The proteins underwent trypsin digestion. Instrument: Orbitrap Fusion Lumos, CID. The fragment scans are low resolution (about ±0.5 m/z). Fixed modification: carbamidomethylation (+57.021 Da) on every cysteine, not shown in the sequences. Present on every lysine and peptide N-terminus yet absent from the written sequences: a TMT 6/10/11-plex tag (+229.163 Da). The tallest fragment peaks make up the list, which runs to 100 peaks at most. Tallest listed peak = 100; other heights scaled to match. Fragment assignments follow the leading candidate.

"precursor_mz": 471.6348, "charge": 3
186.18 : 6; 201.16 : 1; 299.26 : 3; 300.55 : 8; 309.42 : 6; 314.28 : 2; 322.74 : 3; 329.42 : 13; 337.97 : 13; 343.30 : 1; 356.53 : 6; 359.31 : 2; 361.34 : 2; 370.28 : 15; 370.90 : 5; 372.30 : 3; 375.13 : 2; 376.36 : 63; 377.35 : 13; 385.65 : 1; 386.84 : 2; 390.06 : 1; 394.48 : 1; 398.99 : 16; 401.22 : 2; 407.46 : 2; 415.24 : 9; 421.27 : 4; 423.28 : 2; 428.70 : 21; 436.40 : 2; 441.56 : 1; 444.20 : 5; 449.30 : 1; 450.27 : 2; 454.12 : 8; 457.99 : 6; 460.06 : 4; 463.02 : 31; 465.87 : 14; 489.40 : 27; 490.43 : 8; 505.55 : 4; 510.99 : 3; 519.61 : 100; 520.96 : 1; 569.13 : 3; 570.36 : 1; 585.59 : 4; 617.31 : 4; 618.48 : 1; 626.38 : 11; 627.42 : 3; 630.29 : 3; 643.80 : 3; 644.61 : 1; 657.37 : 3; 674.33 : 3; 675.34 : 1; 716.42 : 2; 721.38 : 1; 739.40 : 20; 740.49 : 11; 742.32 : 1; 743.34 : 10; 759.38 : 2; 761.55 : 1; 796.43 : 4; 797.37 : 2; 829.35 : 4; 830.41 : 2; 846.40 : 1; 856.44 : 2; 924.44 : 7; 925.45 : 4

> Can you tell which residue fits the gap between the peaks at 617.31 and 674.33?
The two peaks differ by 57.02; this matches glycine (G), residue mass 57.02.

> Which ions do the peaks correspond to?
  519.61 b8++
  376.36 y1
  463.02 b7++
  489.40 y2
  739.40 b5
  398.99 b6++
  370.28 b5++
  465.87 precursor-H2O+++
  337.97 y4++
  377.35 y1 M+1
  740.49 b5 M+1
  626.38 b4
  490.43 y2 M+1
  924.44 b7
  925.45 b7 M+1
  796.43 b6
  617.31 y3
  627.42 b4 M+1
  674.33 y4
  797.37 b6 M+1
  675.34 y4 M+1
  618.48 y3 M+1

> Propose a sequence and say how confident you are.
LPEGIGQLK [secure, 99%]